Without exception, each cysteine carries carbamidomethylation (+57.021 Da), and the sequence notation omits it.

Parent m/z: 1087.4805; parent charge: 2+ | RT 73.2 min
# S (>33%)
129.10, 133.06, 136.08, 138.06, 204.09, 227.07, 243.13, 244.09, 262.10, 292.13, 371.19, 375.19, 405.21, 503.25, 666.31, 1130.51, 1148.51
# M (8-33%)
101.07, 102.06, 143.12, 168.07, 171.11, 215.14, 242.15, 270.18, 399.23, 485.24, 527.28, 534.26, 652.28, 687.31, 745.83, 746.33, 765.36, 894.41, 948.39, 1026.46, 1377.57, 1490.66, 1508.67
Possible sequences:
1. GIVEQCCTSICSLYQLEN	very strong, 99%
Modified residues: only the fixed ones
Formula: C89H144N24O33S3
Calculated mass: 2172.9490 Da
Explained intensity: 78%
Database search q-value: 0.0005
Stretches of unproven order: G1-I2, C7-T8, S9-I10, C11-L13
Peak labels: y1 (133.06) | y2 (262.10) | y3 (375.19) | y4 (503.25) | y5 (666.31) | y8 (1026.46) | b2 (171.11) | b3 (270.18) | b4 (399.23) | b5 (527.28) | b6 (687.31) | b8 (948.39) | b10 (1148.51) | b13 (1508.67) | y2-H2O (244.09) | y4-H2O (485.24) | b10-H2O (1130.51) | b12-H2O (1377.57) | b13-H2O (1490.66) | a2 (143.12) | internal LE-CO (215.14) | internal QL (242.15) | internal LE (243.13) | internal YQ (292.13) | internal LYQ (405.21) | internal YQLE (534.26) | imm(Q) (101.07) | imm(E) (102.06) | imm(Y) (136.08)

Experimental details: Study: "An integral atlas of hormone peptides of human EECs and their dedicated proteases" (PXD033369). Material from Homo sapiens was analysed. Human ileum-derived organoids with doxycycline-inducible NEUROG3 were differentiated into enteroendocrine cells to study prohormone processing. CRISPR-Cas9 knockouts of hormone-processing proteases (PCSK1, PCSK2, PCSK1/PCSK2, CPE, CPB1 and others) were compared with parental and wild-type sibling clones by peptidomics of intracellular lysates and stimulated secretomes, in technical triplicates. Sample details: genotype: wild type. The peptides were not produced by a protease digestion step. Spectra from Orbitrap Exploris 480.